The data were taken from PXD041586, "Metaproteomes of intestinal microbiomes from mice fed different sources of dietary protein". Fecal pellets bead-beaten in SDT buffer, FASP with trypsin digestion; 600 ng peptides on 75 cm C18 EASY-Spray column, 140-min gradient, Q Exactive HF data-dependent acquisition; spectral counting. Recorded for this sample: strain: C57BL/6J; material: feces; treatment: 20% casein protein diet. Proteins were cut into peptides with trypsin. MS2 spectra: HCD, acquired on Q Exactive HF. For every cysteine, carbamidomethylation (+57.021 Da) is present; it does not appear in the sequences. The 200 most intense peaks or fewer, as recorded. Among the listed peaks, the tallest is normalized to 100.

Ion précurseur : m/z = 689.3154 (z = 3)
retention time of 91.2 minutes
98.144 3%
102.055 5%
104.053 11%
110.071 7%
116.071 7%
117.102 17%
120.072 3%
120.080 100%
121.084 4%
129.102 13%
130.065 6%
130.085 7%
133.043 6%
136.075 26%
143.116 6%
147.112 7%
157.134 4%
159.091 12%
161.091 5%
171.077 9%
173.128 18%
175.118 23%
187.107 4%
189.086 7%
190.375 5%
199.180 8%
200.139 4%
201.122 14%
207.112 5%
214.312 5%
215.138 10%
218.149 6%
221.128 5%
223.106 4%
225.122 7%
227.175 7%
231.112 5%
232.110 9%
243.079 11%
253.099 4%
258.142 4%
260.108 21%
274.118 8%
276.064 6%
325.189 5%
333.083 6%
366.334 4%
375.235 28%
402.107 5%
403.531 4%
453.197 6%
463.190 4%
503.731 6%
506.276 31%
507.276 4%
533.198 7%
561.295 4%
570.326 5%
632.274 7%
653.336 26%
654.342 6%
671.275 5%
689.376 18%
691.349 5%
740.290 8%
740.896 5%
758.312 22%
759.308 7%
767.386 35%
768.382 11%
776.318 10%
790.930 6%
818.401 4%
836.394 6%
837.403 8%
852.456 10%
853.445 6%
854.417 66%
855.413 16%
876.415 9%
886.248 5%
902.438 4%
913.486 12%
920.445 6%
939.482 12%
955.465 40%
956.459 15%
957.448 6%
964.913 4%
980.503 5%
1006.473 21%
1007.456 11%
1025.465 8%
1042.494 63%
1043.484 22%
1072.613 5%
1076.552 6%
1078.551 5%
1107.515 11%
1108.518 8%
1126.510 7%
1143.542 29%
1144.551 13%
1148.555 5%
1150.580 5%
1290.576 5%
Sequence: VCDGSLGSFTSTSNFMSIR
P(correct): 0.99
Not ruled out: none
Mods: only the fixed ones; Chemical formula: C86H136N24O31S2; Calculated mass: 2064.9245 Da; Precursor mass error: -0.1 ppm; Backbone bonds with an ion: 12 of 18; From protein: Scavenger receptor cysteine-rich domain-containing protein DMBT1 (Dmbt1, Q60997); Protein positions: 1705-1723; Order taken from the database: V1-C2, D3-L6, G7-S8, S17-I18
Annotated peaks: 104.053 imm(M), 120.080 imm(F), 121.084 imm(F) 13C, 133.043 imm(C(cam)), 161.091 internal TS-CO, 171.077 internal TS-H2O, 173.128 internal SL-CO, 175.118 y1, 189.086 internal TS, 201.122 internal SL, 232.110 a2, 258.142 internal GSL, 260.108 b2, 276.064 internal CD, 333.083 internal CDG, 375.235 y3, 506.276 y4, 507.276 y4 13C, 632.274 b6, 653.336 y5, 654.342 y5 13C, 671.275 b7-H2O, 758.312 b8-H2O, 767.386 y6, 768.382 y6 13C, 776.318 b8, 836.394 y7-H2O, 837.403 y7-NH3, 854.417 y7, 855.413 y7 13C, 955.465 y8, 1025.465 y9-NH3, 1042.494 y9, 1126.510 y10-NH3, 1143.542 y10, 1144.551 y10 13C